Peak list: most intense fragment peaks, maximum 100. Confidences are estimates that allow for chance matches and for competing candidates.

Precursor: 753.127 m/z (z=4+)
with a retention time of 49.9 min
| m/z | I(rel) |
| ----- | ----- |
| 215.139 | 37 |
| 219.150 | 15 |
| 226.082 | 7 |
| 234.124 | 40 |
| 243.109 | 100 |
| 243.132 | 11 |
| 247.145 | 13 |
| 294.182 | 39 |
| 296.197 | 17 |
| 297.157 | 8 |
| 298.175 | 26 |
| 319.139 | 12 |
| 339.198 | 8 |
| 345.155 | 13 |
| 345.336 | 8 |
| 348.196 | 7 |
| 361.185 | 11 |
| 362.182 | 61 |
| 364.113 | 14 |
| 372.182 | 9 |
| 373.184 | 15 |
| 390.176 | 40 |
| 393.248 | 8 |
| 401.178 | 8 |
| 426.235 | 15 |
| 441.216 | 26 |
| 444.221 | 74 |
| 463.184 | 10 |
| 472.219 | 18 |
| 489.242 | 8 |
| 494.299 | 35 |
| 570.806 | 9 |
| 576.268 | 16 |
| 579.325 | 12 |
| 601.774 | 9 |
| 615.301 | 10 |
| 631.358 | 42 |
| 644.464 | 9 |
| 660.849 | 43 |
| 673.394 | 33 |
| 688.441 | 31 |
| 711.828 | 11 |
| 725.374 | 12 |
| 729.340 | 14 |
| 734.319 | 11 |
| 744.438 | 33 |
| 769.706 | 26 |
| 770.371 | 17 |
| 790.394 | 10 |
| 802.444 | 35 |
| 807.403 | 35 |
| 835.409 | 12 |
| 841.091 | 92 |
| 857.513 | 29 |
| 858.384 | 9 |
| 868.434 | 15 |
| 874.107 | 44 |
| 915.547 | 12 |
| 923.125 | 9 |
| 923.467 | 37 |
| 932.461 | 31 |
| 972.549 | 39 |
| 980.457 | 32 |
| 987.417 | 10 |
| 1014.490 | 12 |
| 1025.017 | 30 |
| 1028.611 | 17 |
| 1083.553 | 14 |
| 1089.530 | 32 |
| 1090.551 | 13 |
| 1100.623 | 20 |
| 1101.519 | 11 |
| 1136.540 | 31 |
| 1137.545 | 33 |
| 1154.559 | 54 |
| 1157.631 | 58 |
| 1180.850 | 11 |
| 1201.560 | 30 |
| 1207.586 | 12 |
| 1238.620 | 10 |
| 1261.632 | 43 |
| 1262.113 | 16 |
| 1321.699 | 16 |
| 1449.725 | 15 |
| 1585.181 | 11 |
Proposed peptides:
#1 AGNFVTLEEGKGDLEEYGQDLLHTVFK: 0.99
Modified residues: none; Formula: C135H205N33O45; Protein match: Nicotinamide phosphoribosyltransferase (NAMPT, P43490); Position in protein: 437-463; Taxon: Homo sapiens; Observed mass: 3008.479 Da; Residues the ladder does not order: A1-N3, G10-K11, G12-E15, F26-K27
What each peak is:
| m/z | ion |
|---|---|
| 243.109 | b3+ |
| 841.091 | y22+++ |
| 362.182 | a4+ |
| 1157.631 | y10+ |
| 874.107 | y23+++ |
| 660.849 | y11++ |
| 631.358 | y5+ |
| 390.176 | b4+ |
| 294.182 | y2+ |
| 972.549 | y8+ |
| 923.467 | y16-H2O++ |
| 215.139 | int TL |
| 494.299 | y4+ |
| 807.403 | y21+++ |
| 744.438 | y6+ |
| 1089.530 | y19++ |
| 932.461 | y16++ |
| 1025.017 | y18++ |
| 857.513 | y7+ |
| 769.706 | y20+++ |
| 1100.623 | y9+ |
| 472.219 | b5-NH3+ |
| 1449.725 | y12+ |
| 219.150 | int FV-CO |
| 247.145 | int FV |
| 319.139 | int GNF |
| 579.325 | y10++ |
| 725.374 | y12++ |
| 243.132 | int LE |
| 361.185 | int NFV |
| 570.806 | y10-NH3++ |
| 923.125 | y24+++ |
| 393.248 | y3+ |
| 489.242 | b5+ |
| 226.082 | b3-NH3+ |

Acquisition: The sample comes from Homo sapiens. Sample details: run type: fraction series; strain: MHCC97H; material: cells; health: hepatocellular carcinoma; method: Q Exactive, data-dependent LC-MS/MS; fraction: fraction 10. Fragmentation was done with HCD.